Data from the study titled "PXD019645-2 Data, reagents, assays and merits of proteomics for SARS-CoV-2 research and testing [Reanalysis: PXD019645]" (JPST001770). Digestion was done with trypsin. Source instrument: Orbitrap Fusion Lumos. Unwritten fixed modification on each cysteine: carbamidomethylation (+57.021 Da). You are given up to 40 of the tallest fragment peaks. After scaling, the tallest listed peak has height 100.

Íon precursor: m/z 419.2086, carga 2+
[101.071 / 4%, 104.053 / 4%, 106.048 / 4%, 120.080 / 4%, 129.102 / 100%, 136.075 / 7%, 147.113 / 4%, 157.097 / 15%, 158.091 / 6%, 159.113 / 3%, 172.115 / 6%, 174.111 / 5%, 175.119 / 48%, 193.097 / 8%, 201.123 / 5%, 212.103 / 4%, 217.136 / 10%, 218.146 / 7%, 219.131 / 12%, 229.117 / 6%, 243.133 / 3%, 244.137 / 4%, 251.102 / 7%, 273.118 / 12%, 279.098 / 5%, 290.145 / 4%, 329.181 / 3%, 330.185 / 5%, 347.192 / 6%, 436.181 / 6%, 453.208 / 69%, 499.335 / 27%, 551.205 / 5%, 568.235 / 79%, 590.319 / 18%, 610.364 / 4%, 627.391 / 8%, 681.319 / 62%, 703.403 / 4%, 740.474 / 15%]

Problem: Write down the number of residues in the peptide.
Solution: Length: 7 residues.

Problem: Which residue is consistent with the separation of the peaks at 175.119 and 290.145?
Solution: Gap of 115.026 observed, consistent with residue mass 115.027 for aspartate (D).

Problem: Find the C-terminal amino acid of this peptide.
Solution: Arginine, R.

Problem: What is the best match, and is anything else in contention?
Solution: GVIDYDR - very high, 99%

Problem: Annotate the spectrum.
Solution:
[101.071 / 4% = ?, 104.053 / 4% = ?, 106.048 / 4% = ?, 120.080 / 4% = ?, 129.102 / 100% = a2, 136.075 / 7% = Imm-Y, 147.113 / 4% = ?, 157.097 / 15% = b2, 158.091 / 6% = y1-17, 159.113 / 3% = ?, 172.115 / 6% = ?, 174.111 / 5% = ?, 175.119 / 48% = y1, 193.097 / 8% = ?, 201.123 / 5% = int ID-28, 212.103 / 4% = ?, 217.136 / 10% = ?, 218.146 / 7% = ?, 219.131 / 12% = ?, 229.117 / 6% = int ID, 243.133 / 3% = ?, 244.137 / 4% = ?, 251.102 / 7% = int DY-28, 273.118 / 12% = y2-17, 279.098 / 5% = int DY, 290.145 / 4% = y2, 329.181 / 3% = ?, 330.185 / 5% = ?, 347.192 / 6% = ?, 436.181 / 6% = y3-17, 453.208 / 69% = y3, 499.335 / 27% = ?, 551.205 / 5% = y4-17, 568.235 / 79% = y4, 590.319 / 18% = ?, 610.364 / 4% = ?, 627.391 / 8% = ?, 681.319 / 62% = y5, 703.403 / 4% = ?, 740.474 / 15% = ?]

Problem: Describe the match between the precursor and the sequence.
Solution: m/z calculated: 419.2087. Resulting error: -0.2 ppm.